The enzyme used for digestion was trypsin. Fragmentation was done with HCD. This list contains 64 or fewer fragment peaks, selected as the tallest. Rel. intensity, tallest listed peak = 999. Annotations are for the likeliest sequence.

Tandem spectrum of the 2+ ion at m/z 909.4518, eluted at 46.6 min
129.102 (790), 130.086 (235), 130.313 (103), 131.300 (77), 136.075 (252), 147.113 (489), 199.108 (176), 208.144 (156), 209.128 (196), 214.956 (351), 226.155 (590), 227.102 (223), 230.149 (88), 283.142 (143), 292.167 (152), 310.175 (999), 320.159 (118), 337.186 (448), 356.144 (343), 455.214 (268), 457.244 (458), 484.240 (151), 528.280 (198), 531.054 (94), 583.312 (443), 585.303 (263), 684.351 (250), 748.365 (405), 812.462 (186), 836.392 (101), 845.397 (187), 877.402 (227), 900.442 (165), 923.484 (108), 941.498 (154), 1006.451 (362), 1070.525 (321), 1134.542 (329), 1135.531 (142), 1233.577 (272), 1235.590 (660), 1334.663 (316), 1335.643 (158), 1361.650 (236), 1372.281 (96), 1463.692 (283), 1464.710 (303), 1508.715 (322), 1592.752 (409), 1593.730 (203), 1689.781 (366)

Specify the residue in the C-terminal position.
The residue is lysine (K).

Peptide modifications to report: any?
No.

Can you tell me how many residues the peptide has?
A total of 15 residues.

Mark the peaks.
147.113: y1
310.175: y2
457.244: y3
528.280: y4
585.303: y5
748.365: y6
877.402: y7
1006.451: y8
1134.542: y9
1235.590: y10
1334.663: y11
1463.692: y12
1592.752: y13
1689.781: y14
845.397: y14^2
226.155: b2
484.240: b4
583.312: b5
684.351: b6
812.462: b7
941.498: b8
1070.525: b9
1233.577: b10
1361.650: b12
1508.715: b13
836.392: b14^2
129.102: y1-H2O
130.086: y1-NH3
292.167: y2-H2O
208.144: b2-H2O
209.128: b2-NH3
337.186: b3-H2O
923.484: b8-H2O
900.442: precursor-H2O^2
199.108: internal PE-CO
227.102: internal PE
230.149: internal TK
356.144: internal PEE
455.214: internal PEEV
136.075: Imm-Y

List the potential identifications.
KPEEVTKEEYGAFYK (prob. 0.99)

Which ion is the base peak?
m/z: 310.175 | Ion: y2 | Description: the last 2 residues (YK), charge 1+

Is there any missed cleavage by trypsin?
Number missed: 1, directly after K7.

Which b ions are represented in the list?
b2, b4, b5, b6, b7, b8, b9, b10, b12, b13 and b14.